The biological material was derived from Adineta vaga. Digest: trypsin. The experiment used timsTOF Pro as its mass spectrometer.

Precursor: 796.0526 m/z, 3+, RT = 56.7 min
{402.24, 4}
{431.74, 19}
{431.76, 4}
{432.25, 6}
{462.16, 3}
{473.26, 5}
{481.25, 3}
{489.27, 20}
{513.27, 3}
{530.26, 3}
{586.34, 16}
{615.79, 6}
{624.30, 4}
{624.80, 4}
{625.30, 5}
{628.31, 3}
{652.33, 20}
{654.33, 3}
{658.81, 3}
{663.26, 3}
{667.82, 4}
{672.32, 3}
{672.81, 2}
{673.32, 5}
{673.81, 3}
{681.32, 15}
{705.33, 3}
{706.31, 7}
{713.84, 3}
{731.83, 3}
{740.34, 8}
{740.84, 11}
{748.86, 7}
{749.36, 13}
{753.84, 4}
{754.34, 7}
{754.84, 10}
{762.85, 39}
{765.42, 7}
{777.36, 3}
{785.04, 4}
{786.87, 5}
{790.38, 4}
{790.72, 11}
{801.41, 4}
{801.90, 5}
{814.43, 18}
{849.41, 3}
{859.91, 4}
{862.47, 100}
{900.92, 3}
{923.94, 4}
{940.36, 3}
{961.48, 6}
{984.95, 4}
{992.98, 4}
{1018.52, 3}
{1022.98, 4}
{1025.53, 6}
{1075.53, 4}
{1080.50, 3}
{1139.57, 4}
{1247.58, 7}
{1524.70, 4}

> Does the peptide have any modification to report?
No, none to report.

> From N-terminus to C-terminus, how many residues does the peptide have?
Residues: 23.

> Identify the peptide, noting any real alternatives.
1. KVNMLGGNFGGGDNYPIYSGPTK (prob. 99%)

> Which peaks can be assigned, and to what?
862.47 = y8, 762.85 = b15^2+, 652.33 = y6, 489.27 = y5, 431.74 = y8^2+, 814.43 = b8, 586.34 = b5, 681.32 = b14^2+, 754.84 = b15-NH3^2+ M+1, 1247.58 = b13, 765.42 = y7, 754.34 = b15-NH3^2+, 961.48 = b9, 1025.53 = y9, 615.79 = b13-NH3^2+, 786.87 = y15^2+, 625.30 = b13^2+ M+2, 473.26 = b4, 1524.70 = b15, 624.30 = b13^2+, 624.80 = b13^2+ M+1, 402.24 = y4, 1075.53 = b11, 753.84 = b15-H2O^2+, 790.38 = precursor-NH3^3+, 1139.57 = y10, 992.98 = b19^2+, 1022.98 = y20^2+, 1018.52 = b10, 481.25 = b9^2+, 513.27 = y9^2+, 672.32 = b14-H2O^2+, 900.92 = y18^2+, 672.81 = b14-NH3^2+